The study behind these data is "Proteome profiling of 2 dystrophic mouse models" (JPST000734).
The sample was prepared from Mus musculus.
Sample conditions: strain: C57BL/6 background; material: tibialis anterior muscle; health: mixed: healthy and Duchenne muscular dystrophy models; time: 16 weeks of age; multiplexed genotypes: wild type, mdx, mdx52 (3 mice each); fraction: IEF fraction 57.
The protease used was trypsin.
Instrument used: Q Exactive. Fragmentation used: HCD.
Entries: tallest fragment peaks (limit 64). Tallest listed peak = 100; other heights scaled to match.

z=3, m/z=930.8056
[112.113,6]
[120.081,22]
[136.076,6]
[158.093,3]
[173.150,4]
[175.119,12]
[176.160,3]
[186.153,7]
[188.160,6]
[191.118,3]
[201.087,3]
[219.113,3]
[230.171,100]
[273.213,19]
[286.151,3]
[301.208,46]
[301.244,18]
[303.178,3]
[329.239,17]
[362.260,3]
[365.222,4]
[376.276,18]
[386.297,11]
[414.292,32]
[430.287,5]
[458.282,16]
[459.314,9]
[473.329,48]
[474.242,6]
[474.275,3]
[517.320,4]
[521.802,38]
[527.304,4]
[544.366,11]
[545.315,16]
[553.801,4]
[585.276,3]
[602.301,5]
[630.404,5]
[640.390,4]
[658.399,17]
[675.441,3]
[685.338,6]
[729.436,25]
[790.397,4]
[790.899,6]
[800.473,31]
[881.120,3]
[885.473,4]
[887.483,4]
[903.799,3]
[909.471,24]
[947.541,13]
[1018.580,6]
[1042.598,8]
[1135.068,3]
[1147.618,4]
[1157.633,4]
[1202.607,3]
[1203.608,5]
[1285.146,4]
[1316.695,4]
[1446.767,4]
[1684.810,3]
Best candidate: [TMT6plex]-VESLAAFAEC[Carbamidomethyl]YVDK[TMT6plex]M[Oxidation]QGNQR
Reliability: firm, 99%
Chemical formula: C114[13C]8H194N30[15N]2O38S2; Monoisotopic mass: 2789.3882 Da; Mass error: +2.4 ppm; Backbone bonds with an ion: 14 of 19; Observed mass: 2789.395 Da
Peaks accounted for:
[112.113,6] [?]
[120.081,22] [Imm-F]
[136.076,6] [Imm-Y]
[158.093,3] [y1-NH3]
[173.150,4] [?]
[175.119,12] [y1]
[176.160,3] [?]
[186.153,7] [?]
[188.160,6] [?]
[191.118,3] [?]
[201.087,3] [?]
[219.113,3] [?]
[230.171,100] [whole tag]
[273.213,19] [?]
[286.151,3] [y2-NH3]
[301.208,46] [?]
[301.244,18] [a1]
[303.178,3] [y2]
[329.239,17] [b1]
[362.260,3] [?]
[365.222,4] [?]
[376.276,18] [?]
[386.297,11] [?]
[414.292,32] [?]
[430.287,5] [a2]
[458.282,16] [b2]
[459.314,9] [?]
[473.329,48] [?]
[474.242,6] [y4]
[474.275,3] [?]
[517.320,4] [a3]
[521.802,38] [y7-CH4SO 2+]
[527.304,4] [b3-H2O]
[544.366,11] [?]
[545.315,16] [b3]
[553.801,4] [y7 2+]
[585.276,3] [y5-NH3]
[602.301,5] [y5]
[630.404,5] [a4]
[640.390,4] [b4-H2O]
[658.399,17] [b4]
[675.441,3] [?]
[685.338,6] [y6-CH4SO]
[729.436,25] [b5]
[790.397,4] [?]
[790.899,6] [?]
[800.473,31] [b6]
[881.120,3] [?]
[885.473,4] [?]
[887.483,4] [?]
[903.799,3] [?]
[909.471,24] [p-CH4SO 3+]
[947.541,13] [b7]
[1018.580,6] [b8]
[1042.598,8] [y7-CH4SO]
[1135.068,3] [?]
[1147.618,4] [b9]
[1157.633,4] [?]
[1202.607,3] [?]
[1203.608,5] [y8-H2O]
[1285.146,4] [?]
[1316.695,4] [?]
[1446.767,4] [?]
[1684.810,3] [b13]